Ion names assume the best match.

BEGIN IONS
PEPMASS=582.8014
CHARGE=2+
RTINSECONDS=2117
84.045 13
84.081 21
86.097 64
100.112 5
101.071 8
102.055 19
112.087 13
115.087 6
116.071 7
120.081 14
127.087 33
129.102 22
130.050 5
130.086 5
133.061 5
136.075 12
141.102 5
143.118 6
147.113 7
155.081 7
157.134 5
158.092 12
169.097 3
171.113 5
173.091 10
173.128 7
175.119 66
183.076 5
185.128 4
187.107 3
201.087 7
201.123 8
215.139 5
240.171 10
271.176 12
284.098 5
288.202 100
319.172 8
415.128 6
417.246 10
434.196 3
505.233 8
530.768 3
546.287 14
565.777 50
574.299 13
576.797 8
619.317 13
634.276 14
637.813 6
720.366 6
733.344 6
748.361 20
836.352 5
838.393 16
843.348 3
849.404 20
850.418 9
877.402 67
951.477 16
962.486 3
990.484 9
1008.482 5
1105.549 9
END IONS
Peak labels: 288.202 is y2; 877.402 is b6; 175.119 is y1; 86.097 is imm L/I; 748.361 is b5; 849.404 is a6; 102.055 is imm E; 951.477 is y7; 838.393 is y6; 546.287 is y4; 619.317 is b4; 84.045 is imm E-H2O; 112.087 is imm R-NH3; 158.092 is y1-NH3; 271.176 is y2-NH3; 136.075 is imm Y; 417.246 is y3; 990.484 is b7; 720.366 is a5; 962.486 is a7
Possible sequences:
1. [Carbamidomethyl]-RLYEEEIR	70%
Neutral mass: 1163.588 Da

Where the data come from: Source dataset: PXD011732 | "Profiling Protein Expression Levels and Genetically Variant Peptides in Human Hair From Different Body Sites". Organism of origin: Homo sapiens. Proteolytic enzyme: trypsin. Mass spectrometer: Q Exactive. Fragmentation method: HCD.